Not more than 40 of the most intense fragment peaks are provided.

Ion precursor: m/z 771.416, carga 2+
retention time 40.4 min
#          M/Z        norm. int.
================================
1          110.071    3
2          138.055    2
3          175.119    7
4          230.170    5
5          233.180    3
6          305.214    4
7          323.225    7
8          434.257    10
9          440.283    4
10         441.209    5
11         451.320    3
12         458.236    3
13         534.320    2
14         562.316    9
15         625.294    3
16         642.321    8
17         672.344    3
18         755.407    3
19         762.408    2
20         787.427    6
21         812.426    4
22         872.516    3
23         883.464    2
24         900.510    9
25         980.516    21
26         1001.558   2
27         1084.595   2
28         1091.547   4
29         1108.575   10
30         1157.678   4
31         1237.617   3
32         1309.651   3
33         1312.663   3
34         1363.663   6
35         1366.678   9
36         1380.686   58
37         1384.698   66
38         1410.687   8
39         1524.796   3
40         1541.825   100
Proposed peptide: (tmtpro)-EQPAGLPSPGER
Estimated confidence: near certain, 99%
Modified residues: a TMTpro tag on the N-terminus
Formula: C60[13C]7H109N17[15N]2O22
Explained intensity: 53%
Bonds covered: 8 of 11
Annotation:
y1	175.119
y4	458.236
y6	642.321
y7	755.407
y8	812.426
y9	883.464
y10	980.516
y11	1108.575
b1	434.257
b2	562.316
b5	787.427
b6	900.510
b8	1084.595
y4-NH3	441.209
y6-NH3	625.294
y11-NH3	1091.547
a2	534.320
a6	872.516
precursor-H2O^2+	762.408
precursor	1541.825
tag ion	305.214

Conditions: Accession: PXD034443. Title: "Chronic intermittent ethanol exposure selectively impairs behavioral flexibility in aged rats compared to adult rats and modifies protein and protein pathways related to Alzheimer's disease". Species of origin: Rattus norvegicus. Conditions of this sample: material: hippocampus; time: aged (70 weeks old at start); tmt mix: ethanol gavage and water gavage rats; fraction: 13. The digesting enzyme was trypsin. Measurements were performed with Q Exactive HF as the instrument.